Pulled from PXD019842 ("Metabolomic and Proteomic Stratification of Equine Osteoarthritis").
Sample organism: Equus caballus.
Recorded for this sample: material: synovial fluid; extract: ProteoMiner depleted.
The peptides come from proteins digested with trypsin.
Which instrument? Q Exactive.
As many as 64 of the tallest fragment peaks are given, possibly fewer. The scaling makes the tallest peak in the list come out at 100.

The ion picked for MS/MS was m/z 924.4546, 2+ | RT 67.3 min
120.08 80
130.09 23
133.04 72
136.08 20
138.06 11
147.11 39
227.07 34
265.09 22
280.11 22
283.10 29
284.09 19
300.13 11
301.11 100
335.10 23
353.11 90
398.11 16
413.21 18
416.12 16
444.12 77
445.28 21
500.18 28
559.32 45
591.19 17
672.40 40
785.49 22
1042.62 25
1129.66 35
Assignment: EN[-17.0265]GC[+57.0215]FQSSGLLLNNAIK - 40% or ENGC[+57.0215]FQ[-17.0265]SSGLLLNNAIK - 30%
Too few site-determining ions to place the modification firmly.
Measured neutral mass: 1846.895 Da
Annotated peaks (best match): [(120.08, "imm(F)"), (130.09, "y1-NH3"), (133.04, "imm(C(cam))"), (147.11, "y1"), (227.07, "b2"), (284.09, "b3"), (300.13, "int. NNA"), (413.21, "int. LNNA"), (416.12, "a4"), (444.12, "b4"), (445.28, "y4"), (559.32, "y5"), (591.19, "b5"), (672.40, "y6"), (785.49, "y7"), (1042.62, "y10"), (1129.66, "y11")]